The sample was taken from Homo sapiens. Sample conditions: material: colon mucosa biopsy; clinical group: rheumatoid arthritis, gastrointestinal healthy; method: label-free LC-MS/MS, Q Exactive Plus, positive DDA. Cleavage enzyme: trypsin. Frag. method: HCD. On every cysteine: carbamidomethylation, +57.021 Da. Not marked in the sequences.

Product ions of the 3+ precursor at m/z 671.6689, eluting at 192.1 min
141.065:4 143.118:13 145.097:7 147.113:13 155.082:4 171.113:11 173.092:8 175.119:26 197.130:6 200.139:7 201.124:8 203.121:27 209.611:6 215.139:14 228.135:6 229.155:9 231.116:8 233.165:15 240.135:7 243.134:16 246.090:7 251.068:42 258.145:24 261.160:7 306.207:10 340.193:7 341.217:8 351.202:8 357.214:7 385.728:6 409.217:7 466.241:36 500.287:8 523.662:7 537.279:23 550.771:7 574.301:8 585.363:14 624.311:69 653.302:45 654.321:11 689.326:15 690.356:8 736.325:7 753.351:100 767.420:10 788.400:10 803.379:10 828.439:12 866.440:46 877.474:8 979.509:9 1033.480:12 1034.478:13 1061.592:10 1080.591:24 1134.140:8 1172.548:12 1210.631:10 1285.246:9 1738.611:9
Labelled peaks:
- y(1), 175.119
- internal NL-28, 200.139
- internal VT, 201.124
- a(2), 203.121
- internal LE-28, 215.139
- internal NL, 228.135
- b(2), 231.116
- internal LE, 243.134
- internal MN, 246.090
- internal NLL, 341.217
- y(3), 409.217
- y(4), 466.241
- y(5), 537.279
- b(5), 574.301
- y(6), 624.311
- b(6), 689.326
- y(7)-17, 736.325
- y(7), 753.351
- b(7), 788.400
- y(8), 866.440
- y(9), 979.509
- b(9), 1033.480
- b(9) M+1, 1034.478
Candidate sequences: {"MVTKNDVMNLLESAGFSR isolated at M+1": "moderate", "MVTKNDVMN[Deamidated]LLESAGFSR": "very weak"}
A deamidated peptide is hard to tell from a heavier isotope of the unmodified one.
Protein: Structural maintenance of chromosomes protein 3 (SMC3, Q9UQE7) | Position in protein: 115-132 | Neutral mass: 2011.985 Da (M+1 peak)